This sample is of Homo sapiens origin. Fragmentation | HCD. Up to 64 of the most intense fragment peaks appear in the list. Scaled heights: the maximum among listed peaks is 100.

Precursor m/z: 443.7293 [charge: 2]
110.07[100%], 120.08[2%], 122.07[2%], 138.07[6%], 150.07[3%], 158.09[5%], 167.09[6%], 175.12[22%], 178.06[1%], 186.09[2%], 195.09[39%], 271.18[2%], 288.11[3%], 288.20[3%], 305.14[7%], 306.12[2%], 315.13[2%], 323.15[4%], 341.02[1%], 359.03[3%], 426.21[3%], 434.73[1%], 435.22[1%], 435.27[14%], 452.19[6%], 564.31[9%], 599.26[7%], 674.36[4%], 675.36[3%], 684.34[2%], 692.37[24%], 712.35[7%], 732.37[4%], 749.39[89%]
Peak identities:
* 175.12 = y1
* 288.20 = y2
* 435.27 = y3
* 564.31 = y4
* 692.37 = y5
* 749.39 = y6
* 195.09 = b2
* 323.15 = b3
* 452.19 = b4
* 599.26 = b5
* 712.35 = b6
* 158.09 = y1-NH3
* 271.18 = y2-NH3
* 674.36 = y5-H2O
* 732.37 = y6-NH3
* 305.14 = b3-H2O
* 306.12 = b3-NH3
* 167.09 = a2
* 684.34 = a6
* 434.73 = precursor-H2O(2+)
* 435.22 = precursor-NH3(2+)
* 186.09 = int(GQ)
* 315.13 = int(GQE)
* 110.07 = immonium H
* 120.08 = immonium F
Candidates:
* HGQEFIR - 99%
Chemical formula: C39H59N13O11 | Calculated monoisotopic mass: 885.4457 Da | Share of listed intensity explained: 94% | Cleavages seen: 6 of 6 | Organism: Homo sapiens